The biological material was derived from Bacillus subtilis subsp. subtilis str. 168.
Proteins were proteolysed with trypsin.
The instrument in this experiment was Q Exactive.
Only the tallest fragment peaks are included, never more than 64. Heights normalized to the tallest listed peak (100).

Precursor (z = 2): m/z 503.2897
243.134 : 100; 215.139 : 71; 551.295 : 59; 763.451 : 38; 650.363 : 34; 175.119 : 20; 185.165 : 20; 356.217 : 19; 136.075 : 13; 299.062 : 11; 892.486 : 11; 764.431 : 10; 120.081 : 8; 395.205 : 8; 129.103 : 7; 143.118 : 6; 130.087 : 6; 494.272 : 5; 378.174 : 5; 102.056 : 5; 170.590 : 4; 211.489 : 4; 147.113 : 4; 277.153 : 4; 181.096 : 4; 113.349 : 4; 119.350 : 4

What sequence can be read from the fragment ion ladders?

Precursor (2+) at m/z 503.2897: neutral mass 1004.565 Da.

y ladder as read from the C-terminus, with water plus a proton (19.018) as the base:
y1 175.119: +156.101 = R
y3 395.205: +220.086 = a gap, perhaps G + Y
y4 494.272: +99.067 = V
y5 551.295: +57.023 = G
y6 650.363: +99.068 = V
y7 763.451: +113.088 = L/I
y8 892.486: +129.035 = E
Intact peptide (MH+) less the final y ion: 113.09 = L/I

b ladder (N-terminus first), start = proton (1.007):
b2 243.134: +242.127 = a gap, perhaps E + L/I, or K + N
b3 356.217: +113.083 = L/I

Sequence with mass gaps: LELVGV<220.086>R. L = Leu or Ile.

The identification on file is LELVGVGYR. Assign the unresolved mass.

GY accounts for the 220.086 gap (calc. 220.085).
Whole peptide: calculated 1004.565 Da, measured 1004.565.

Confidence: 0.99
Labelled peaks: 175.119 = y1, 395.205 = y3, 494.272 = y4, 551.295 = y5, 650.363 = y6, 763.451 = y7, 892.486 = y8, 243.134 = b2, 356.217 = b3, 378.174 = y3-NH3, 215.139 = a2, 102.056 = imm(E), 136.075 = imm(Y)